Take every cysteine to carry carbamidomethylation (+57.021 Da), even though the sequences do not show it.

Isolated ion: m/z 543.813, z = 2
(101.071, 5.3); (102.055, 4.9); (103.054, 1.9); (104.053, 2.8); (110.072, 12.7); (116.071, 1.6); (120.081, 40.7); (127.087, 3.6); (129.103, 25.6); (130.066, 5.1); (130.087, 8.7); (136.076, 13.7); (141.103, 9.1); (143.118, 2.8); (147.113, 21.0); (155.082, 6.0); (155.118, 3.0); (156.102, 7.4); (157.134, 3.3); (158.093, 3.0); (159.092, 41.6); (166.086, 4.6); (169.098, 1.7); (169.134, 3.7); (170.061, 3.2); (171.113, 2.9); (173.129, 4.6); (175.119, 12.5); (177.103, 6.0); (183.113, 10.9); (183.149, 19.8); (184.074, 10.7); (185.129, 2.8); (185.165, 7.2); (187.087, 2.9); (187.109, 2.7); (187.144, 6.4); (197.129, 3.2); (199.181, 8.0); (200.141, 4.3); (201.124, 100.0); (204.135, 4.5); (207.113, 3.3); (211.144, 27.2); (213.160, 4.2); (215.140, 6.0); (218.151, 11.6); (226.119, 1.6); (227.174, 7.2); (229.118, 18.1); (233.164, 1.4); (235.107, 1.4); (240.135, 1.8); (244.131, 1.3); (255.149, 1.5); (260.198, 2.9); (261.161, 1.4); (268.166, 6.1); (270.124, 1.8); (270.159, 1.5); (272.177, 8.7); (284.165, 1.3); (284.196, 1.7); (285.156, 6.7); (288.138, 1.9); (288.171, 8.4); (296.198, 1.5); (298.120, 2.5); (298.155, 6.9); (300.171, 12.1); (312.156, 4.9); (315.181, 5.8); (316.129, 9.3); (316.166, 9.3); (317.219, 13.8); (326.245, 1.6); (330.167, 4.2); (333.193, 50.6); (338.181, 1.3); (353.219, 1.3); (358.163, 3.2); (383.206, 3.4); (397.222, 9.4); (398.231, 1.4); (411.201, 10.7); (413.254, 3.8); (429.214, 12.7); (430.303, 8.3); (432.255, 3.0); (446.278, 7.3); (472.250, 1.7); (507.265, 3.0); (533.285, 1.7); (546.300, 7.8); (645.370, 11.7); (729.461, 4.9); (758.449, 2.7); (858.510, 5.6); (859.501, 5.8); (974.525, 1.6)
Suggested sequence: DIEWLLVAK (99%)
Mods: none
Backbone bonds with an ion: 6 of 8
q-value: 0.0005
Observed mass: 1085.611 Da
Order not fixed by the main ion series: D1-I2, W4-L5
Annotated peaks:
147.113 → y1
218.151 → y2
317.219 → y3
430.303 → y4
729.461 → y6
858.510 → y7
229.118 → b2
358.163 → b3
129.103 → y1-H2O
130.087 → y1-NH3
200.141 → y2-H2O
201.124 → a2
330.167 → a3
284.196 → int LVA
326.245 → int LLV
411.201 → int IEW-H2O
413.254 → int WLL
429.214 → int IEW
102.055 → imm(E)
159.092 → imm(W)

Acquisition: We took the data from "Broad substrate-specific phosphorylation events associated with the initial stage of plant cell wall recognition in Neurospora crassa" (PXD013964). Species sampled: Neurospora crassa. Digestion enzyme: trypsin. The instrument in this experiment was Q Exactive.